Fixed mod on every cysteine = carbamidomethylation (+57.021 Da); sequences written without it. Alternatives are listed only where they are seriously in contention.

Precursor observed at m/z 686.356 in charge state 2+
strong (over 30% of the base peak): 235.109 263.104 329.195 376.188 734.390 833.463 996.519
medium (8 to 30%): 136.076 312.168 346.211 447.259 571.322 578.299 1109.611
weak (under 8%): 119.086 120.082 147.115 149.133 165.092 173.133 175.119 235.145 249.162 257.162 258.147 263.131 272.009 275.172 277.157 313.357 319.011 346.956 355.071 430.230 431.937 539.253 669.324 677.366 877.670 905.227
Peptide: DFLYVGVMTAQK
Match confidence: 0.99
Mods: none; Calculated mass: 1370.6904 Da; Matched intensity: 80%; From protein: Chondroitin sulfate synthase 3 (CHSY3, Q70JA7)
Fragment assignments: 147.115 (y1); 275.172 (y2); 346.211 (y3); 447.259 (y4); 578.299 (y5); 677.366 (y6); 734.390 (y7); 833.463 (y8); 996.519 (y9); 1109.611 (y10); 263.104 (b2); 376.188 (b3); 539.253 (b4); 257.162 (y2-18); 258.147 (y2-17); 430.230 (y4-17); 235.109 (a2); 249.162 (LY-28 internal); 277.157 (LY internal); 120.082 (Imm-F); 136.076 (Imm-Y)

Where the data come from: The sample was taken from Homo sapiens. Proteolytic enzyme: trypsin. Fragment ions were generated by HCD.